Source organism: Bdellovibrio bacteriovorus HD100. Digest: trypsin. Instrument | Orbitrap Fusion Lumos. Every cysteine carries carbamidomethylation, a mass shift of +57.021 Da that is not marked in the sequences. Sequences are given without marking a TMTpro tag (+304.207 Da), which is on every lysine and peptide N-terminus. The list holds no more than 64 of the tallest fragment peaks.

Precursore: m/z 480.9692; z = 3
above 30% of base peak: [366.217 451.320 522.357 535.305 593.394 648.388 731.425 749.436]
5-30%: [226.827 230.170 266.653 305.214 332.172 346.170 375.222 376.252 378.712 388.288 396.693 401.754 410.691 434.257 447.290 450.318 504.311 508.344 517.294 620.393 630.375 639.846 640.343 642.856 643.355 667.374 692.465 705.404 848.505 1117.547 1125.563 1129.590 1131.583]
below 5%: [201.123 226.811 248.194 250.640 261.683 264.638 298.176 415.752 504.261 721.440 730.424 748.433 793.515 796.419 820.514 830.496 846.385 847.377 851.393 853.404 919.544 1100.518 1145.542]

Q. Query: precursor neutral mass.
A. In daltons, 1439.886, from (m/z − 1.00728) × 3.

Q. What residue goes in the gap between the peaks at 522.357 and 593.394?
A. Between the peaks lies a gap of 71.037, matching alanine (A), for which the residue mass is 71.037.

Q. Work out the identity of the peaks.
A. 451.320 -> y1, 522.357 -> y2, 261.683 -> y2(2+), 593.394 -> y3, 692.465 -> y4, 793.515 -> y5, 434.257 -> b1, 535.305 -> b2, 648.388 -> b3, 749.436 -> b4, 848.505 -> b5, 919.544 -> b6, 517.294 -> b2-18, 630.375 -> b3-18, 731.425 -> b4-18, 830.496 -> b5-18, 620.393 -> a3, 721.440 -> a4, 820.514 -> a5, 201.123 -> int. TV, 305.214 -> intact tag

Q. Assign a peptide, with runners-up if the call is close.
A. {"ETITVAAK": 0.99}

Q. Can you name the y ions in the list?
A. y1, y2, y3, y4 and y5.

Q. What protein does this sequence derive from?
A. Elongation factor G 1 (fusA1, Q6MJ13), residues 490 to 497.